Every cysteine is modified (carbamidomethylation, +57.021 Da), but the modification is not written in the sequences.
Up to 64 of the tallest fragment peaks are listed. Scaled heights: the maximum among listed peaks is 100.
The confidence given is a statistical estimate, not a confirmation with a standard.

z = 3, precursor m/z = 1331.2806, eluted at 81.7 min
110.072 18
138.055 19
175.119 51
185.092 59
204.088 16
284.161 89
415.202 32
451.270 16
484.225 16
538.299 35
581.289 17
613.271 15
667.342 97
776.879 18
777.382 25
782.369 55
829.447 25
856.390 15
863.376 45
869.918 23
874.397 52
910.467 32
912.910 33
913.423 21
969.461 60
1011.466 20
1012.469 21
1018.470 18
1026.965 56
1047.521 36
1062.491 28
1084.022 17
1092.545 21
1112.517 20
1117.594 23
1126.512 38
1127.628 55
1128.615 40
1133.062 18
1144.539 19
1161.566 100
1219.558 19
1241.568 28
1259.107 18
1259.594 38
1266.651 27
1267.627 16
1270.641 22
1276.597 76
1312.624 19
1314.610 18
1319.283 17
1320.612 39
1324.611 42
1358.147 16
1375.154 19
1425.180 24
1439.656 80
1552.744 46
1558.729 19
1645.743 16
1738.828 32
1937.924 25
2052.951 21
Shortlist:
1) (+42.01)-SGVMSEKDHMVTMHDVLDAQWLYDNHKDESYLR (85%)
2) SGVMSEK(+42.01)DHMVTMHDVLDAQWLYDNHKDESYLR (5%)
These differ only in where the modification sits.
PTMs: acetylation on the N-terminus; Monoisotopic mass: 3990.7975 Da; Error: +5.6 ppm; Intensity explained: 52%; Species: Homo sapiens; Precursor neutral mass: 3990.820 Da
Fragment assignments, taking the likeliest candidate:
110.072 18 imm. H
138.055 19 ?
175.119 51 y1
185.092 59 ?
204.088 16 ?
284.161 89 ?
415.202 32 ?
451.270 16 y3
484.225 16 ?
538.299 35 y4
581.289 17 y9++
613.271 15 b11-H2O++
667.342 97 y5
776.879 18 y12++
777.382 25 y12++ isotope
782.369 55 y6
829.447 25 ?
856.390 15 ?
863.376 45 ?
869.918 23 y13++
874.397 52 ?
910.467 32 y7
912.910 33 ?
913.423 21 ?
969.461 60 y15++
1011.466 20 ?
1012.469 21 ?
1018.470 18 y16-NH3++
1026.965 56 y16++
1047.521 36 y8
1062.491 28 ?
1084.022 17 ?
1092.545 21 ?
1112.517 20 ?
1117.594 23 ?
1126.512 38 ?
1127.628 55 ?
1128.615 40 ?
1133.062 18 y18++
1144.539 19 y9-NH3
1161.566 100 y9
1219.558 19 ?
1241.568 28 ?
1259.107 18 y20++
1259.594 38 ?
1266.651 27 ?
1267.627 16 ?
1270.641 22 ?
1276.597 76 y10
1312.624 19 ?
1314.610 18 ?
1319.283 17 ?
1320.612 39 ?
1324.611 42 y21++
1358.147 16 ?
1375.154 19 y22++
1425.180 24 ?
1439.656 80 y11
1552.744 46 y12
1558.729 19 y25++
1645.743 16 ?
1738.828 32 y13
1937.924 25 y15
2052.951 21 y16

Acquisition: organism=Homo sapiens. The sample: material: bladder tissue; method: LC-MS/MS, Q Exactive HF. The protein sample was treated with trypsin for digestion. Method used for fragmentation: HCD.